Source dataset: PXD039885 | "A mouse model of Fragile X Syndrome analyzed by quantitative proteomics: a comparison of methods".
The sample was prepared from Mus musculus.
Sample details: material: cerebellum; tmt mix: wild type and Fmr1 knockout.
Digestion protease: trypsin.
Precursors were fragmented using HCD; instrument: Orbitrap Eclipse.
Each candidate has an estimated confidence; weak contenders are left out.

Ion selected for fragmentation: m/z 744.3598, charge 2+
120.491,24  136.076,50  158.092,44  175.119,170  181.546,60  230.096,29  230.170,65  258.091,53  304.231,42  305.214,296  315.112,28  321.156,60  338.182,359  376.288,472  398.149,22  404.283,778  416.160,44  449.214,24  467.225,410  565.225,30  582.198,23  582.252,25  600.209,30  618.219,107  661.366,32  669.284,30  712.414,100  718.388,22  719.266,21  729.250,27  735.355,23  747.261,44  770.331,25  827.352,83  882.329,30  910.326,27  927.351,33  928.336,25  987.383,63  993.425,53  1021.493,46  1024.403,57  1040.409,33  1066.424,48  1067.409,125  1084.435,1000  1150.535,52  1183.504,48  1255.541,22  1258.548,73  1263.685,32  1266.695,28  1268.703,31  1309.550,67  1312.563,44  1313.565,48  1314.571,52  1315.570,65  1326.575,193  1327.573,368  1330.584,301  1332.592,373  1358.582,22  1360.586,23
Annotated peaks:
mz,ion
175.119,y1
338.182,y2
467.225,y3
582.252,y4
669.284,y5
770.331,y6
827.352,y7
987.383,y8
1084.435,y9
404.283,b1
661.366,b3
718.388,b4
1021.493,b7
1150.535,b8
158.092,y1-NH3
321.156,y2-NH3
449.214,y3-H2O
565.225,y4-NH3
1066.424,y9-H2O
1067.409,y9-NH3
376.288,a1
735.355,precursor-H2O(2+)
230.096,internal PC(cam)-CO
258.091,internal PC(cam)
315.112,internal PC(cam)G
416.160,internal PC(cam)GT
618.219,internal PC(cam)GTSD
136.076,Y immonium
305.214,cleaved tag
What it could be: {"(tmtpro)-VPC(cam)GTSDEYR": "confident, 99%"}
Mods: a TMTpro tag on the N-terminus and carbamidomethylation on C3
Theoretical neutral mass: 1486.7047 Da
Error: +0.2 ppm
Share of listed intensity explained: 64%
Cleavages seen: 9 of 9
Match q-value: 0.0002
Source protein: AP-3 complex subunit beta-2 (Ap3b2, Q9JME5)
Protein positions: 1024-1033
Organism: Mus musculus
Precursor neutral mass: 1486.705 Da
Stretches of unproven order: none